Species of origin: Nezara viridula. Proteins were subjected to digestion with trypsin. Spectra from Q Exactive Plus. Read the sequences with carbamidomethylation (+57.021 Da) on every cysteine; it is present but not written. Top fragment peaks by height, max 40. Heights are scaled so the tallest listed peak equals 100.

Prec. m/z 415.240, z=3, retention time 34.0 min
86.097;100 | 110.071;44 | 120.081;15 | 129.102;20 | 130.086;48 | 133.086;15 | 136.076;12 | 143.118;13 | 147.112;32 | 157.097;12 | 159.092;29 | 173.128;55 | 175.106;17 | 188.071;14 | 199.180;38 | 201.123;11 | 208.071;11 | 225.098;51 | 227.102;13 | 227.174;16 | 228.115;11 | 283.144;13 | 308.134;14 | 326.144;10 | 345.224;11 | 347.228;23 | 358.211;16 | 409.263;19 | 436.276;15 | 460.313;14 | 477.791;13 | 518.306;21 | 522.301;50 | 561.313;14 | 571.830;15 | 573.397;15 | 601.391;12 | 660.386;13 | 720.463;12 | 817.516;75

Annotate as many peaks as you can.
m/z 147.112: y1+ +K
m/z 347.228: y3+ +SL
m/z 460.313: y4+ +I
m/z 573.397: y5+ +L
m/z 720.463: y6+ +F
m/z 817.516: y7+ +P
m/z 409.263: y7++
m/z 477.791: y8++ +H
m/z 571.830: y10++ +TS
m/z 129.102: y1-H2O+
m/z 130.086: y1-NH3+
m/z 175.106: a2+
m/z 173.128: internal IS-CO
m/z 199.180: internal LI-CO
m/z 201.123: internal IS
m/z 225.098: internal SH
m/z 227.174: internal LI
m/z 308.134: internal TSH-H2O
m/z 326.144: internal TSH
m/z 358.211: internal PFL
m/z 86.097: imm L/I
m/z 110.071: imm H
m/z 120.081: imm F

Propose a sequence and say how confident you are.
TTSHPFLISLK [very strong]

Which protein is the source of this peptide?
non-specific serine/threonine protein kinase (NEZAVI_LOCUS712, A0A9P0GX32), residues 227 to 237.

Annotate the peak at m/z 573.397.
m/z 573.397 corresponds to y5+, i.e. the last 5 residues (LISLK), charge 1+.

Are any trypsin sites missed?
No missed sites.

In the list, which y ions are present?
y1, y3, y4, y5, y6, y7, y8 and y10.